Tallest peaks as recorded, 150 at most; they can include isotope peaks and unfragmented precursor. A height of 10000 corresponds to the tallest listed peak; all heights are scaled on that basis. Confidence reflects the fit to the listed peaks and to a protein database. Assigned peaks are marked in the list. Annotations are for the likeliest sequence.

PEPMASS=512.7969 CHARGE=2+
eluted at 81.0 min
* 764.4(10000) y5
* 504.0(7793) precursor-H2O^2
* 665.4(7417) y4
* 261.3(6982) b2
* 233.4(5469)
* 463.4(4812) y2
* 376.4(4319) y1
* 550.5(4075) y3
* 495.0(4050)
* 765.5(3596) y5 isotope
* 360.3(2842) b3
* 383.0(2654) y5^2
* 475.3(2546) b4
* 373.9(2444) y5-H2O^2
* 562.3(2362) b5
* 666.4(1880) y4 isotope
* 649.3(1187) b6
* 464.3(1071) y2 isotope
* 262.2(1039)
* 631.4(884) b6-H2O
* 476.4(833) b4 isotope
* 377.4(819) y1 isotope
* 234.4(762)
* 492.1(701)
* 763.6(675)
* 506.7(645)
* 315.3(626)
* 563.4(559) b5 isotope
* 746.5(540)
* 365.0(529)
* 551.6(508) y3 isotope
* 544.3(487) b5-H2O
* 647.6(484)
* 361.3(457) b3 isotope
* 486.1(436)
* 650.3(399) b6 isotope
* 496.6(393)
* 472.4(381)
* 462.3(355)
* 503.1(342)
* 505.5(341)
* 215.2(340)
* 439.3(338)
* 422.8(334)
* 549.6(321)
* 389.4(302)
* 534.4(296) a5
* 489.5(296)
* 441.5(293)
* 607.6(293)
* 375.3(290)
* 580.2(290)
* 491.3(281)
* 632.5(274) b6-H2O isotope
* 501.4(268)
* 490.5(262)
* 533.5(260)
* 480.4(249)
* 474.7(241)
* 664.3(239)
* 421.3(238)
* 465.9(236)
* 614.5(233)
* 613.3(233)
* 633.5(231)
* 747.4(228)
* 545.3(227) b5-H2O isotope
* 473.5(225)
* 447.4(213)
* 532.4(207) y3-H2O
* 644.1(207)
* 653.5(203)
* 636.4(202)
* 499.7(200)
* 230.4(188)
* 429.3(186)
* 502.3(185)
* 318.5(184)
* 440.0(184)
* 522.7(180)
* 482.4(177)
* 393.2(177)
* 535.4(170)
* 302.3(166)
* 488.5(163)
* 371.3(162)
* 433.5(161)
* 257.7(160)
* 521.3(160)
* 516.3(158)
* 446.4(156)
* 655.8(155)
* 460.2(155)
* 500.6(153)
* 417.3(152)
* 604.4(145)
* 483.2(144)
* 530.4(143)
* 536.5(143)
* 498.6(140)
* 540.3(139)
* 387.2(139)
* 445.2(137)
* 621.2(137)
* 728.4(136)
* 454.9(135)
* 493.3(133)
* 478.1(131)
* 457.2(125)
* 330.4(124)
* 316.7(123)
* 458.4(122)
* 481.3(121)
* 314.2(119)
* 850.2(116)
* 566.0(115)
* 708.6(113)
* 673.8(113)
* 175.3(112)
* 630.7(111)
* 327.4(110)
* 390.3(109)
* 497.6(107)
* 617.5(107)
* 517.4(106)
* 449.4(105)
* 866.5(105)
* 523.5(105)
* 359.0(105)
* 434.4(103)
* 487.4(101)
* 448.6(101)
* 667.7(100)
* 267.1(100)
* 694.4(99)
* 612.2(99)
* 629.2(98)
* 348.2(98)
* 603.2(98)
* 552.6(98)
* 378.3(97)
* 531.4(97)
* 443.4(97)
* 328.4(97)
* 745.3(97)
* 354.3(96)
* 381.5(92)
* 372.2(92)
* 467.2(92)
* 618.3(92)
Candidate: FIVDSSK[TMT6plex] - secure, 99%
Molecular formula: C44[13C]4H78N9[15N]O14
Bonds covered: 5 of 6
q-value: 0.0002
Protein match: Probable glutathione peroxidase 8 (Gpx8, Q9D7B7)
Protein positions: 153-159
Organism: Mus musculus
Measured neutral mass: 1023.579 Da
Order taken from the database: F1-I2

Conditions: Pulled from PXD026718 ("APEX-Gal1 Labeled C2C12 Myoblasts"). The sample was obtained from Mus musculus. The study looks for cell-surface interaction partners of the glycan binding protein galectin-1 in mouse myoblasts, since these interactions influence myogenic differentiation. A proximity labeling (APEX) galectin-1 construct biotinylated nearby proteins, which were enriched on streptavidin and quantified by TMT-multiplexed LC-MS/MS. Sample details: strain: C2C12; material: myoblast cells; treatment: APEX-galectin-1 proximity labeling; extract: streptavidin enrichment of biotinylated proteins. Proteins were proteolysed with trypsin. Data were collected with CID fragmentation on Orbitrap Fusion. MS2 resolution: low (0.5 m/z tolerance).